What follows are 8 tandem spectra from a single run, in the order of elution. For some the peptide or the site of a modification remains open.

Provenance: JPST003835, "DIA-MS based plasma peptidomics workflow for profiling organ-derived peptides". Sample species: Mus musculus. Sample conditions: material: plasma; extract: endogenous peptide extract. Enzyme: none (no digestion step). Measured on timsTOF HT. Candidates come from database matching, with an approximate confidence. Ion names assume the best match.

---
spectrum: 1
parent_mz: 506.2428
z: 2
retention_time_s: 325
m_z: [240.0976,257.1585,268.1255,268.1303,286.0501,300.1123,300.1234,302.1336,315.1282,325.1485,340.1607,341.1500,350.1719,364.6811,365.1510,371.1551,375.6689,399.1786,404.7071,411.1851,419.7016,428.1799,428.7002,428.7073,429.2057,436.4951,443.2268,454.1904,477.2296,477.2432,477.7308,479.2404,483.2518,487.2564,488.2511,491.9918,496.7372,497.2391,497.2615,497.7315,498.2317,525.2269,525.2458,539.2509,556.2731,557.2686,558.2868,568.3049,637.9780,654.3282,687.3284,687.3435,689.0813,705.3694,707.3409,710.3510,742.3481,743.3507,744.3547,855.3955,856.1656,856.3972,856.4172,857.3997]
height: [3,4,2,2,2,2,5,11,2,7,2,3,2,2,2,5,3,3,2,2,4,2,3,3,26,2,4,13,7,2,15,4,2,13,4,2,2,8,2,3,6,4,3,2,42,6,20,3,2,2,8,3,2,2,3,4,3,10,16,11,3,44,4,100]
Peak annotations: no ion series assigned
Suggested sequence: not identified

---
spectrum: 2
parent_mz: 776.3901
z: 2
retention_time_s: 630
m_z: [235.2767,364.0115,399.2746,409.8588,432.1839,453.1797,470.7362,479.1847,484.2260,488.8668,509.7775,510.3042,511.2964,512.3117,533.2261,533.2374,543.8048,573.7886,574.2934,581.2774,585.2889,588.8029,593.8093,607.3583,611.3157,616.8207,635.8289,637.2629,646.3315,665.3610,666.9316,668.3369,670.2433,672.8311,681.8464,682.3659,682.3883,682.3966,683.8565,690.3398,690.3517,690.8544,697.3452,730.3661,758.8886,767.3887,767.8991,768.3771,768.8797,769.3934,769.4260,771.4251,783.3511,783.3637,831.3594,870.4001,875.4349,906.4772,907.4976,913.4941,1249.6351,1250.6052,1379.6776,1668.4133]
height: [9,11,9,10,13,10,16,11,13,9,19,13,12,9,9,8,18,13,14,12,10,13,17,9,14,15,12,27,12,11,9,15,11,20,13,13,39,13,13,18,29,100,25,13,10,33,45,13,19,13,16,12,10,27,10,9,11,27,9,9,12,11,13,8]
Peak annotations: 682.39 [y7] | 769.43 [y8] | 906.48 [y9] | 1249.64 [y12] | 697.35 [y14^2+] | 533.23 [b6] | 783.36 [b8] | 870.40 [b9] | 484.23 [b10^2+] | 1379.68 [b14] | 690.35 [b14^2+] | 665.36 [y7-NH3] | 616.82 [y12-NH3^2+] | 588.80 [b12-H2O^2+] | 681.85 [b14-NH3^2+] | 730.37 [b15-NH3^2+] | 767.39 [precursor-H2O^2+] | 510.30 [int(PKVGQ)] | 607.36 [int(PKVGQP)]
Suggested sequence: SASGETLHSPKVGQPG
Confidence: almost certain, 98%
Close rivals: n/a
PTMs: none
Molecular formula: C65H106N20O24
Error: -2.1 ppm
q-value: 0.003

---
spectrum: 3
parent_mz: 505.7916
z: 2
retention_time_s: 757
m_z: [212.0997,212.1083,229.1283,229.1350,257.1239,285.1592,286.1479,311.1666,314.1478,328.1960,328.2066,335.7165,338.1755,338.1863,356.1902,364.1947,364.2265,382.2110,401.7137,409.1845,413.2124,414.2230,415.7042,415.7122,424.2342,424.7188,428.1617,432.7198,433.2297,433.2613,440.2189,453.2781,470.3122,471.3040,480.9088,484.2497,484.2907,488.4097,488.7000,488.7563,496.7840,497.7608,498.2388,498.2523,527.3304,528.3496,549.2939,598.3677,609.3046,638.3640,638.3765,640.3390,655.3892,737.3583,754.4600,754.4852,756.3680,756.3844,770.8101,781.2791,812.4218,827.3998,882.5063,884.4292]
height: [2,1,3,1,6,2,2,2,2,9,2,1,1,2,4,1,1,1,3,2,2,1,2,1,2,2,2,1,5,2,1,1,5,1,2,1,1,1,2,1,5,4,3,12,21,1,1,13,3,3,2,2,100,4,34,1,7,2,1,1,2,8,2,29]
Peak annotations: 470.31 [y4] | 527.33 [y5] | 598.37 [y6] | 655.39 [y7] | 328.20 [y7^2+] | 754.46 [y8] | 882.51 [y10] | 257.12 [b4] | 356.19 [b5] | 413.21 [b6] | 484.25 [b7] | 453.28 [y4-NH3] | 638.36 [y7-NH3] | 338.19 [b5-H2O] | 229.13 [a4] | 496.78 [precursor-H2O^2+]
Suggested sequence: GAGAVGAGPVVR
Confidence: almost certain, 98%
Close rivals: n/a
PTMs: none
Molecular formula: C43H75N15O13
Error: +1.7 ppm
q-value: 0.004

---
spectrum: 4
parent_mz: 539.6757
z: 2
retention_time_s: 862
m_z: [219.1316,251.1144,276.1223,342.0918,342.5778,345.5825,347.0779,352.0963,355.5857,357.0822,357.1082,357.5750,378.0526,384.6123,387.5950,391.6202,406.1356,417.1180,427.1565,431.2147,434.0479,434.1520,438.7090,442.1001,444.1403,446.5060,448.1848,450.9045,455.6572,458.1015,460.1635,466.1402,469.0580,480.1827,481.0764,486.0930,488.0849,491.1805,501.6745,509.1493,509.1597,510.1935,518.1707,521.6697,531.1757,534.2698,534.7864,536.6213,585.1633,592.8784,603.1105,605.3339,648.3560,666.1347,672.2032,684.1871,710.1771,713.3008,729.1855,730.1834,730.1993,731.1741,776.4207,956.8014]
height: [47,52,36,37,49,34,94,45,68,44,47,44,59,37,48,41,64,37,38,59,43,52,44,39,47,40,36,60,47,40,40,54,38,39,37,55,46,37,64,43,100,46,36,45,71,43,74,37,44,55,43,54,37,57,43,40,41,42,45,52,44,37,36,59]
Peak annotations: no ion series assigned
Suggested sequence: none found

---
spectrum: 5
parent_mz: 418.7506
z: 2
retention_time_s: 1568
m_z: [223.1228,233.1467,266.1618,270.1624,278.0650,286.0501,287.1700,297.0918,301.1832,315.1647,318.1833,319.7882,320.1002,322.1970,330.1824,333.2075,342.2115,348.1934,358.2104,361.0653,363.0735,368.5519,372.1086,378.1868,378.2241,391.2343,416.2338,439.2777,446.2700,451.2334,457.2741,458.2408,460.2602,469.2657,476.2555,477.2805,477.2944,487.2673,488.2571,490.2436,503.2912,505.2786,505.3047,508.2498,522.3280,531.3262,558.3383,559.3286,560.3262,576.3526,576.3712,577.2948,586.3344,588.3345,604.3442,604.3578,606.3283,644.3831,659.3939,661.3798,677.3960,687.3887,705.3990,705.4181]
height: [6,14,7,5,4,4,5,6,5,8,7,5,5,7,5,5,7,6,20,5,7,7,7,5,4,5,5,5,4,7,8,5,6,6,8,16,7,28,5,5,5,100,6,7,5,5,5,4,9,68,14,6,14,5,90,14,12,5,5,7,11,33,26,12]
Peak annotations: 233.15 [y2] | 287.17 [b3] | 358.21 [b4] | 505.28 [b5] | 604.34 [b6] | 705.40 [b7] | 487.27 [b5-H2O] | 488.26 [b5-NH3] | 586.33 [b6-H2O] | 687.39 [b7-H2O] | 477.28 [a5] | 576.35 [a6] | 677.40 [a7] | 318.18 [int(AFV)] | 330.18 [int(FVT-H2O)] | 348.19 [int(FVT)]
Suggested sequence: KGTAFVTL
Confidence: highly likely, 90%
Close rivals: n/a
PTMs: none
Molecular formula: C39H65N9O11
Error: +7.5 ppm
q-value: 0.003

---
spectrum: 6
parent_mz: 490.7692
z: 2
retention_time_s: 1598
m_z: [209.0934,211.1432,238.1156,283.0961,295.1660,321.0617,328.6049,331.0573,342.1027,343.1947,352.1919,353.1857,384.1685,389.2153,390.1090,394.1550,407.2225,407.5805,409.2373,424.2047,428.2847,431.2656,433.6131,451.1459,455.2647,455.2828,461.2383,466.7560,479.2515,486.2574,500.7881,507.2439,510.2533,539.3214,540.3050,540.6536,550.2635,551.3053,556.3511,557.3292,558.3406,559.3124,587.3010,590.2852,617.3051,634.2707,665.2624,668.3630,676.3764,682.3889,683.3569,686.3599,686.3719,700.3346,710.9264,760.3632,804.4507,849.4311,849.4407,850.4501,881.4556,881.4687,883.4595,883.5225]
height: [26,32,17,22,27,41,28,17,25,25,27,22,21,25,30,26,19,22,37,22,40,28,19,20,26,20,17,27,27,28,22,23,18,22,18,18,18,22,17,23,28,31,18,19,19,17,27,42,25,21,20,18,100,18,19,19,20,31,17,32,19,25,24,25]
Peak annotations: 295.17 [y2] | 424.20 [y3] | 881.46 [y7] | 343.19 [b3] | 557.33 [b5] | 686.37 [b6] | 849.43 [b7] | 507.24 [y4-H2O] | 539.32 [b5-H2O] | 540.31 [b5-NH3] | 668.36 [b6-H2O]
Suggested sequence: VDKITEYL
Confidence: more likely than not, 80%
Close rivals: another sequence or form (less likely, 20%)

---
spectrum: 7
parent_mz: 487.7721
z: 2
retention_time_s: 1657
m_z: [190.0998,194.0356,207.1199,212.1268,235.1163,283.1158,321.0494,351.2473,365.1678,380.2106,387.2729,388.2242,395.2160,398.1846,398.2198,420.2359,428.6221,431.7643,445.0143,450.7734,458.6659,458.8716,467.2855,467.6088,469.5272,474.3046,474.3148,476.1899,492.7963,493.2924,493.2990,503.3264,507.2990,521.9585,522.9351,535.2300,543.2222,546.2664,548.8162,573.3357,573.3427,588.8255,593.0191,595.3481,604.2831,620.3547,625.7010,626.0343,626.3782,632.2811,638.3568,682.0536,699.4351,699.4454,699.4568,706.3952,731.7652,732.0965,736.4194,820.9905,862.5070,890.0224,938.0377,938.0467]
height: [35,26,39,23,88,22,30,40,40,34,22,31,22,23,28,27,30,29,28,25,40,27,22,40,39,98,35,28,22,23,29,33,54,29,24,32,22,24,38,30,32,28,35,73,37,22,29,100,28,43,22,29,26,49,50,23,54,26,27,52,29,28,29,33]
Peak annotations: no ion series assigned
Suggested sequence: unassigned

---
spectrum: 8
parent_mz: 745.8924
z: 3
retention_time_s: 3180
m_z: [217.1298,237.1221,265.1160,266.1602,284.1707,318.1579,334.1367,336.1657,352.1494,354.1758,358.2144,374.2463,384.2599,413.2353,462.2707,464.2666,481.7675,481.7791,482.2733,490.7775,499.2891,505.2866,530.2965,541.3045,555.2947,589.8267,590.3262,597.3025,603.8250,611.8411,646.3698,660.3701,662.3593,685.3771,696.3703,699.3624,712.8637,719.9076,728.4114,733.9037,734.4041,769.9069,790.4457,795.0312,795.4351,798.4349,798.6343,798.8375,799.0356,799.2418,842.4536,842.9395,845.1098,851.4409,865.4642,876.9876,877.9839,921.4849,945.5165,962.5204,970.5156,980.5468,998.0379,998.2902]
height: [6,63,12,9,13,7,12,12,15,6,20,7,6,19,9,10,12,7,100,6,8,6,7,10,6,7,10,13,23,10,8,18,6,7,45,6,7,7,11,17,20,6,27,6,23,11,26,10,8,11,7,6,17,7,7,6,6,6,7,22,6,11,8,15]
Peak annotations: no ion series assigned
Suggested sequence: none found